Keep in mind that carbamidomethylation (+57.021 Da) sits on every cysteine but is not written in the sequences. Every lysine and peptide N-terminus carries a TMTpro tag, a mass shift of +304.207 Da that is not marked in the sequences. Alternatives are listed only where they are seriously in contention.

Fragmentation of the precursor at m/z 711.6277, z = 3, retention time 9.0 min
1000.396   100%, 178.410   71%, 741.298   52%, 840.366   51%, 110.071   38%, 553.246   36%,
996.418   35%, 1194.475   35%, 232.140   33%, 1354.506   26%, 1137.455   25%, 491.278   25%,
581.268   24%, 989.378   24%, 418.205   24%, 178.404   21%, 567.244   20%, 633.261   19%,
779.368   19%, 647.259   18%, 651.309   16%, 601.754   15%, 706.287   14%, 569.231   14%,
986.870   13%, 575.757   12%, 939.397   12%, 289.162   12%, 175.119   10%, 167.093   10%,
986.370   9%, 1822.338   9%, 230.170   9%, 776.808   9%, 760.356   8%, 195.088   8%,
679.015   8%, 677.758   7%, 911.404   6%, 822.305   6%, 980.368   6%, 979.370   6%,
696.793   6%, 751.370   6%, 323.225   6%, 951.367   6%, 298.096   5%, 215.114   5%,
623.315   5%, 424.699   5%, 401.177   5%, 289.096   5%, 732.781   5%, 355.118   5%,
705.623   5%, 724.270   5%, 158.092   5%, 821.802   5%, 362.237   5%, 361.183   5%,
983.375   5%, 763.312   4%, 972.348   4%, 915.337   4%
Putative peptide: GECQCGHCVCYGEGR
Confidence: 0.99
Next best: none close
Elemental formula: C77[13C]7H130N26[15N]2O29S4
Theoretical neutral mass: 2131.8617 Da
Share of listed intensity explained: 69%
Bond coverage: 14 of 14
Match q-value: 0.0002
Protein: Integrin beta-4 (ITGB4, P16144)
Species: Homo sapiens
Order not shown by the fragments: none
What each peak is: y1 175.119, y2 232.140, y3 361.183, y4 418.205, y5 581.268, y6 741.298, y7 840.366, y8 1000.396, y9 1137.455, y9^2+ 569.231, y10 1194.475, y11 1354.506, y11^2+ 677.758, y13^2+ 821.802, b1 362.237, b2 491.278, b3 651.309, b4 779.368, b5 939.397, b6 996.418, b7^2+ 567.244, b8^2+ 647.259, b9^2+ 696.793, b10^2+ 776.808, b13^2+ 951.367, y1-NH3 158.092, y2-NH3 215.114, y4-NH3 401.177, y6-NH3 724.270, y8-NH3 983.375, y12-H2O^2+ 732.781, a3 623.315, a4 751.370, a5 911.404, precursor-H2O^3+ 705.623, int. GH-CO 167.093, int. GH 195.088, int. CQ 289.096, int. HC 298.096, int. CGH 355.118, imm. H 110.071, y13^2+ iso1 822.305

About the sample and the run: Sample: Homo sapiens. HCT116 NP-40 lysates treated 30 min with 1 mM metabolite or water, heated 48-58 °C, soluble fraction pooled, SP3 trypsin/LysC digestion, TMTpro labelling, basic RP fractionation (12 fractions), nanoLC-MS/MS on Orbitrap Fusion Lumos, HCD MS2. Conditions of this sample: strain: HCT116; material: cell lysate; extract: soluble fraction after 48-58 °C heat gradient; multiplexed treatments: water control, O-acetyl-ADP-ribose, ADP-ribose, nicotinamide, NAD, AMP (1 mM each). Digestion enzyme: trypsin. Instrument: Orbitrap Fusion Lumos, HCD.